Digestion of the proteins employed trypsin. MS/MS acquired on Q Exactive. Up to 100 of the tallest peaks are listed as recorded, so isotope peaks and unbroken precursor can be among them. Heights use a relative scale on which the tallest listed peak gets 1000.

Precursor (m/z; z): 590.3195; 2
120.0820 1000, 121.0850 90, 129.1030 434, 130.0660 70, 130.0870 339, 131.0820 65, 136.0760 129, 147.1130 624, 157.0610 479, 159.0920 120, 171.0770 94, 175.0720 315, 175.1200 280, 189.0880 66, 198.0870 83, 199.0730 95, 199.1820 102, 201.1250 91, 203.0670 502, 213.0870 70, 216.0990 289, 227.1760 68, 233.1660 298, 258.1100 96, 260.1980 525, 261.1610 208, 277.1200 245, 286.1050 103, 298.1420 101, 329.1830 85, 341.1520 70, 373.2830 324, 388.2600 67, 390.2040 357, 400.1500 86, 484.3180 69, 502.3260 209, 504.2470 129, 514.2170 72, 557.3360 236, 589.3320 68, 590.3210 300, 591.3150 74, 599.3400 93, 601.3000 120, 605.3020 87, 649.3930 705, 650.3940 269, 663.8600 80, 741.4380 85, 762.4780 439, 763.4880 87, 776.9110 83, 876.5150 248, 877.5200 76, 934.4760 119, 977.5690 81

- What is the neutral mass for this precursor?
  Multiplying (m/z − 1.00728) by 2 gives a neutral mass of 1178.624 Da.

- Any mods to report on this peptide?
  Negative.

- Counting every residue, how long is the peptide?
  Peptide length = 10 residues.

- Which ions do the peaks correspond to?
  147.11 [y1], 260.20 [y2], 373.28 [y3], 502.33 [y4], 649.39 [y5], 762.48 [y6], 876.52 [y7], 977.57 [y8], 203.07 [b2], 129.10 [y1-H2O], 130.09 [y1-NH3], 484.32 [y4-H2O], 286.11 [b3-H2O], 400.15 [b4-H2O], 514.22 [b5-NH3], 175.07 [a2], 590.32 [precursor^2+], 198.09 [TN-H2O internal], 199.18 [II-CO internal], 216.10 [TN internal], 227.18 [II internal], 233.17 [LF-CO internal], 261.16 [LF internal], 277.12 [FE internal], 329.18 [TNL internal], 390.20 [LFE internal], 504.25 [NLFE internal], 120.08 [immonium F], 121.09 [immonium F 13C], 650.39 [y5 13C], 763.49 [y6 13C], 877.52 [y7 13C]

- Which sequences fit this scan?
  SDTNLFEIIK [almost certain, 99%]

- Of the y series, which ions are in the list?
  y1, y2, y3, y4, y5, y6, y7 and y8.

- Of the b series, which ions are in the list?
  b2.

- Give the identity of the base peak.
  m/z 120.0820 is assigned as immonium F, that is, the immonium ion of phenylalanine.